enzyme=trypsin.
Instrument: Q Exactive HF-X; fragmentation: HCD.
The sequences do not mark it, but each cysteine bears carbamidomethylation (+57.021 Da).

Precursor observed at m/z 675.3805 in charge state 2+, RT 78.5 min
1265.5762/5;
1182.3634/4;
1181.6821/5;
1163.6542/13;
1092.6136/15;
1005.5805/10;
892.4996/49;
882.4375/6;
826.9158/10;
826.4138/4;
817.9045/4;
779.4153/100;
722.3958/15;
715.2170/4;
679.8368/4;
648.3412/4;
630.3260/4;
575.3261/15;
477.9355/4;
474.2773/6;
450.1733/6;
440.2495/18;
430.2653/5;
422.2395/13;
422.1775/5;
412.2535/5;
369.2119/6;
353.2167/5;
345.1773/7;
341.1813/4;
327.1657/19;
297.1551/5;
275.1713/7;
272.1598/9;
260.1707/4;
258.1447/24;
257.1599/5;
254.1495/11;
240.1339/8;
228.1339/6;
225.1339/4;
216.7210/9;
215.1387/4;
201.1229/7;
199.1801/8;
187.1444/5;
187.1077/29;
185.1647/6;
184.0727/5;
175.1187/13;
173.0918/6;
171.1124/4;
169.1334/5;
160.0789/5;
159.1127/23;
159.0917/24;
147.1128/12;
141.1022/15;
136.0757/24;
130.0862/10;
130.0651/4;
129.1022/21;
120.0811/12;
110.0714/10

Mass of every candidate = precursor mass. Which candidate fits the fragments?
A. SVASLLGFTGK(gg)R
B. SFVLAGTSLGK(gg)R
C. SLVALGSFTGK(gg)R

(A)

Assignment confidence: very high, 99%
Peak assignments: y6 = 779.4153; y7 = 892.4996; b2 = 187.1077; b3 = 258.1447; a2 = 159.1127; b4-18 = 327.1657; b5-18 = 440.2495; y4 = 575.3261; y5 = 722.3958; y9 = 1092.6136; y1 = 175.1187; y10 = 1163.6542; imm(F) = 120.0811; int. ASL-18 = 254.1495; y8 = 1005.5805; int. ASL = 272.1598; b3-18 = 240.1339; int. SL = 201.1229; b4 = 345.1773; y3 = 474.2773; int. VA = 171.1124